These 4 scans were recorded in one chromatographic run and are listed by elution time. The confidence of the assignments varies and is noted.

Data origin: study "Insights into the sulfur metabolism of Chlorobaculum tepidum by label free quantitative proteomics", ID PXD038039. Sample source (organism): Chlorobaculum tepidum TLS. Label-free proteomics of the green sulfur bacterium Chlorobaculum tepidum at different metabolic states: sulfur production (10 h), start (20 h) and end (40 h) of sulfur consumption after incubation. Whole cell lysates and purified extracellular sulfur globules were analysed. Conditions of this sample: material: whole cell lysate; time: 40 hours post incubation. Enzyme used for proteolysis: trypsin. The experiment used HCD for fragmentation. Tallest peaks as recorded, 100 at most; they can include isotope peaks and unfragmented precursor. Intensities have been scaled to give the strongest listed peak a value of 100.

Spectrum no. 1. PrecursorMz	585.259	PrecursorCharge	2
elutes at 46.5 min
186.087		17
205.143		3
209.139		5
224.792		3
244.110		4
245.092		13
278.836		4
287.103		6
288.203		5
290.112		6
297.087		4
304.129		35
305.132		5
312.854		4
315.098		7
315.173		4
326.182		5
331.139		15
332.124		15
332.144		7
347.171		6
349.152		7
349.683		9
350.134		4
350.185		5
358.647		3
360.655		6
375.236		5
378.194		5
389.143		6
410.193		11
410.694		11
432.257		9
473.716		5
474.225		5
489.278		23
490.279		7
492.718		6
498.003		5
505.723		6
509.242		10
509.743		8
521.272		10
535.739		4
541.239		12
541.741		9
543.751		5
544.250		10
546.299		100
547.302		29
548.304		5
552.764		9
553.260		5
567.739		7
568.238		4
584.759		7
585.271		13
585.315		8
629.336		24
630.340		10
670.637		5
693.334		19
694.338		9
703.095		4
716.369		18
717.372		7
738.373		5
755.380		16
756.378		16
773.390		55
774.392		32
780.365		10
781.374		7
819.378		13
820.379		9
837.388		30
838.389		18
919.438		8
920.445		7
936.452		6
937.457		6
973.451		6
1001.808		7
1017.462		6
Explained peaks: nothing assigned
Interpretation: none found

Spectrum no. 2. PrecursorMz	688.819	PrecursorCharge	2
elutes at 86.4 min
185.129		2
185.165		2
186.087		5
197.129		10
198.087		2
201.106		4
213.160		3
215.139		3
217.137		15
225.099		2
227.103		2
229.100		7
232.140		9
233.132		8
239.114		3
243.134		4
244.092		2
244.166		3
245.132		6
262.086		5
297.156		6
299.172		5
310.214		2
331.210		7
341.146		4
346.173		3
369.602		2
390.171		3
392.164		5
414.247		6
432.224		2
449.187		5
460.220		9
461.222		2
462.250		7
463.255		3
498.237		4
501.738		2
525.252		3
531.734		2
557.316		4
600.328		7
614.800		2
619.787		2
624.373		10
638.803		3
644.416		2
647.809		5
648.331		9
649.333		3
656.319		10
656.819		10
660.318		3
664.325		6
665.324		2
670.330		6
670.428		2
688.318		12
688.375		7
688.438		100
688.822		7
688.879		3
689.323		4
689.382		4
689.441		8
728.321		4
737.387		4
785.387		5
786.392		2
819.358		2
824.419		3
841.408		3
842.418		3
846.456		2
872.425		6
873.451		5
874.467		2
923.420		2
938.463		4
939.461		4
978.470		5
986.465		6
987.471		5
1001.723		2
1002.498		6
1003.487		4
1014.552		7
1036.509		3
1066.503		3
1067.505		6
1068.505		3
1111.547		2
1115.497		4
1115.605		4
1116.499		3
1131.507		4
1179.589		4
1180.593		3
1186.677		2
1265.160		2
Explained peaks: nothing assigned
Interpretation: unknown

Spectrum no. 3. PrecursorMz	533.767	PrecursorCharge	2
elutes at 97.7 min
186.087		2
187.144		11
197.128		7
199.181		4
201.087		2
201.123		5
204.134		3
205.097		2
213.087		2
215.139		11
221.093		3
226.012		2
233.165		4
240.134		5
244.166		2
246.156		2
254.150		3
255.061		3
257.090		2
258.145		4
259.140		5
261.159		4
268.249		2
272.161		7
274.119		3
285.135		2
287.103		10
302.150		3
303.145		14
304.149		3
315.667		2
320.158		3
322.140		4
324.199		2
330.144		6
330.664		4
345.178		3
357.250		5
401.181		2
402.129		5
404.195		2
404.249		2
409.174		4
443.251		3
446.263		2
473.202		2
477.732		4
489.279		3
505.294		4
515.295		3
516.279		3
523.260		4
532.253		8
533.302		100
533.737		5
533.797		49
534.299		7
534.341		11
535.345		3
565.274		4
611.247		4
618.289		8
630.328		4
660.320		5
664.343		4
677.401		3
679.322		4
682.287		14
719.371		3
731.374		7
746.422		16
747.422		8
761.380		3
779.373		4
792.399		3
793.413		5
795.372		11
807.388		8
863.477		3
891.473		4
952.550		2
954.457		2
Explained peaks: nothing assigned
Interpretation: unknown

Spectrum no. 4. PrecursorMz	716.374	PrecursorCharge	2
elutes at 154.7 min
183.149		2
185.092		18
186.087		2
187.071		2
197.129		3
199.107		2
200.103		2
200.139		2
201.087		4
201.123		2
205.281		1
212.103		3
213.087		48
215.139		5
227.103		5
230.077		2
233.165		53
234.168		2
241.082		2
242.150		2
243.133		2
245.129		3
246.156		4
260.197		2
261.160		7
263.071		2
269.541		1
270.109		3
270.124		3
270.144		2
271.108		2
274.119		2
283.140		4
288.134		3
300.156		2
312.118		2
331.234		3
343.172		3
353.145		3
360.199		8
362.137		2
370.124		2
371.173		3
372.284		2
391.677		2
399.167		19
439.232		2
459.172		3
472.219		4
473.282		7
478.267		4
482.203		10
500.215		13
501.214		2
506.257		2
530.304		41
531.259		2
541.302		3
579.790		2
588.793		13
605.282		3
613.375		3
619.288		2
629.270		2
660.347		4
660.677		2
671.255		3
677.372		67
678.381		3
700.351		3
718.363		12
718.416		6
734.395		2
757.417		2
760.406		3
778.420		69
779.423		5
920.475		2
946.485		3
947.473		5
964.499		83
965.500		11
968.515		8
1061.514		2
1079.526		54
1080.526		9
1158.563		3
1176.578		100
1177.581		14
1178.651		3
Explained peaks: nothing assigned
Interpretation: unknown